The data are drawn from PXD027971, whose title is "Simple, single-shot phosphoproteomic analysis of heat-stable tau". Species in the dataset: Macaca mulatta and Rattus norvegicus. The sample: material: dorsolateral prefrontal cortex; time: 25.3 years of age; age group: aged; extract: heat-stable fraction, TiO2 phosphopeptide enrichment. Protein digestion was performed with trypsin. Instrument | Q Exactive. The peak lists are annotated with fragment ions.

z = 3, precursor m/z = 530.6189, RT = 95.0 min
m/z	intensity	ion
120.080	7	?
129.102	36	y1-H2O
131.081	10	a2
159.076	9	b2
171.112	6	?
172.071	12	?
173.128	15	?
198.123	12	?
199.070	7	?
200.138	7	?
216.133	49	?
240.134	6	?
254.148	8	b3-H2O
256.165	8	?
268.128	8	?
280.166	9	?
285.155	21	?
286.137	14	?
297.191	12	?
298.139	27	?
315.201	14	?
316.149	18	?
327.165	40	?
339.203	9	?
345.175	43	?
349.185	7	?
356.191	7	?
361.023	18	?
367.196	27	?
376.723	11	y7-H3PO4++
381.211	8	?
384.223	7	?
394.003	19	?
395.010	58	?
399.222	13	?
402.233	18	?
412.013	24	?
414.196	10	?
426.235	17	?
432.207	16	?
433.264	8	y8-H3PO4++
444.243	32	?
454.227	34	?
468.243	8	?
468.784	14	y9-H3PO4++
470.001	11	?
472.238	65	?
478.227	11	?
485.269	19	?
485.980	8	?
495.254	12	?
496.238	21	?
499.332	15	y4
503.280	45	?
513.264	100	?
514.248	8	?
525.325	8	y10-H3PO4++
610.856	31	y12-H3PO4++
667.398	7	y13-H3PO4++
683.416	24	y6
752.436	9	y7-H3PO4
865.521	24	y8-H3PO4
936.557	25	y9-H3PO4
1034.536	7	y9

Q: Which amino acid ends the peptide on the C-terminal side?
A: Lysine, K.

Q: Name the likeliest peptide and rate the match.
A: ASIGNIALS(ph)PSPVRK
Match confidence: 98%
Competing matches: none

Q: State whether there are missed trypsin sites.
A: Yes; the enzyme missed 1, after R14.

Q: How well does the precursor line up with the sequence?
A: theoretical_mz=530.6185; error=+0.7 ppm.

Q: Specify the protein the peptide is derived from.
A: SH3-containing GRB2-like protein 3-interacting protein 1 (Sgip1, P0DJJ3, Rattus norvegicus), residues 141 to 155; the same sequence is also encoded elsewhere (other genes: 1).

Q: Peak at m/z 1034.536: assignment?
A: m/z 1034.536 is labelled y9, which refers to the last 9 residues (ALSPSPVRK), charge 1+.